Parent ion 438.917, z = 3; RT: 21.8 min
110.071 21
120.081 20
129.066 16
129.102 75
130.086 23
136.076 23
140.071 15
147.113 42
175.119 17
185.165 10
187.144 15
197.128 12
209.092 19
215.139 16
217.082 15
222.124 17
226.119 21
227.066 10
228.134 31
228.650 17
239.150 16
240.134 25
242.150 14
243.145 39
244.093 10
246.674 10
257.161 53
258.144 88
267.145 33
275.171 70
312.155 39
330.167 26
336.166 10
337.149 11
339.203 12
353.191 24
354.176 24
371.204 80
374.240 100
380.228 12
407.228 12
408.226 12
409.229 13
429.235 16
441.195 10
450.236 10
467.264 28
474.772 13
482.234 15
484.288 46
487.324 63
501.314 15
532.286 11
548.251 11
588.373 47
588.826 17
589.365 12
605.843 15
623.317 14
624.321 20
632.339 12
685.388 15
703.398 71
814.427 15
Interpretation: NKQLQDTLVQK (confidence 0.99)
Modified residues: none
Chemical formula: C56H99N17O19
Calculated mass: 1313.7303 Da
Order taken from the database: N1-K2
Ion assignments: 129.102 [y(1)-H2O]; 130.086 [y(1)-NH3]; 147.113 [y(1)]; 187.144 [TL-CO internal]; 197.128 [TL-H2O internal]; 215.139 [TL internal]; 217.082 [DT internal]; 226.119 [b(2)-NH3]; 228.134 [VQ internal]; 242.150 [QL internal]; 243.145 [b(2)]; 244.093 [QD internal]; 257.161 [y(2)-H2O]; 258.144 [y(2)-NH3]; 275.171 [y(2)]; 312.155 [DTL-H2O internal]; 330.167 [DTL internal]; 353.191 [b(3)-H2O]; 354.176 [b(3)-NH3]; 371.204 [b(3)]; 374.240 [y(3)]; 407.228 [y(7)-H2O^2]; 429.235 [DTLV internal]; 467.264 [b(4)-NH3]; 484.288 [b(4)]; 487.324 [y(4)]; 588.373 [y(5)]; 685.388 [y(6)-H2O]; 703.398 [y(6)]; 814.427 [y(7)-NH3]

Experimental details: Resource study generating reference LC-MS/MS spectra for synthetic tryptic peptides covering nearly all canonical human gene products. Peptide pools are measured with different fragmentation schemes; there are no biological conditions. Sample conditions: run type: standard. How were the ions fragmented? By HCD. Origin: chemical peptide synthesis.